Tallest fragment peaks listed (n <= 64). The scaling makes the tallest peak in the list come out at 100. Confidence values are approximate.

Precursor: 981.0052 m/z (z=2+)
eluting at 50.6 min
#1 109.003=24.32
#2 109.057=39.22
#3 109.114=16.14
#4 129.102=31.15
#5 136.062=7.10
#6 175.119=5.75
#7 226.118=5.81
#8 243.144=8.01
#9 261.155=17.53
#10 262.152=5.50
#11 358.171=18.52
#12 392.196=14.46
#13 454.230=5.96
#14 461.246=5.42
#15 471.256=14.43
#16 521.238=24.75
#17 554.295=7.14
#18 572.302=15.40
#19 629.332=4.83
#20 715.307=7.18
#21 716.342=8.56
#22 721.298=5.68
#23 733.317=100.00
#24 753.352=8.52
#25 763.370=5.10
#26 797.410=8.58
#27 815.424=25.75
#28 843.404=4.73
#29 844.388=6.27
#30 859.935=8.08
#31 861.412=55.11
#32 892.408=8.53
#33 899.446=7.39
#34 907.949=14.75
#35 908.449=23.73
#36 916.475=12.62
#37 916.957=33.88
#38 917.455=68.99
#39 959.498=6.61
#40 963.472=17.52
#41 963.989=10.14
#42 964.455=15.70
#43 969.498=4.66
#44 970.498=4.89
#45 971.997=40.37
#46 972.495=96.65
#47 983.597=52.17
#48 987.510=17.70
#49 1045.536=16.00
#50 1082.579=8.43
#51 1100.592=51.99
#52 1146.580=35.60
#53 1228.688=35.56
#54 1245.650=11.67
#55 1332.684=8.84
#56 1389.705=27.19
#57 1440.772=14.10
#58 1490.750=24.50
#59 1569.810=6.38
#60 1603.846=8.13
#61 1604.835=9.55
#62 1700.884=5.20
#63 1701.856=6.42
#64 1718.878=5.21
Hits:
  KNDLTGSVTAIKPDEMNK (prob. 99%)
Mods: none
Formula: C82H141N23O30S
Calculated mass: 1959.9935 Da
Mass error: +1.2 ppm
Share of listed intensity explained: 78%
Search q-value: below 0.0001
Precursor neutral mass: 1959.996 Da
Residues the ladder does not order: P13-D14
Assignments:
y1-H2O	129.10
b2-NH3	226.12
b2	243.14
y2	261.16
b3	358.17
y3	392.20
b4-NH3	454.23
b4	471.26
y4	521.24
b5-H2O	554.30
b5	572.30
y6-H2O	715.31
y6	733.32
b8-H2O	797.41
b8	815.42
y7-H2O	843.40
y7-NH3	844.39
y16++	859.94
y7	861.41
b9-NH3	899.45
b17++	907.95
y17-NH3++	908.45
b9	916.48
y17++	916.96
y17++ M+1	917.46
b10-H2O	969.50
b10-H2O M+1	970.50
p-H2O++	972.00
p-NH3++	972.50
b10	987.51
y9	1045.54
b11-H2O	1082.58
b11	1100.59
y10	1146.58
b12	1228.69
y11	1245.65
y12	1332.68
y13	1389.71
b14	1440.77
y14	1490.75
b15	1569.81
y15	1603.85

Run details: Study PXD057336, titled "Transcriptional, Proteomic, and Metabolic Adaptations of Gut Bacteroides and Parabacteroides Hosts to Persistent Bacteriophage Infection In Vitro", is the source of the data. Proteolysis: trypsin. Fragmentation: HCD; instrument: Orbitrap Exploris 480.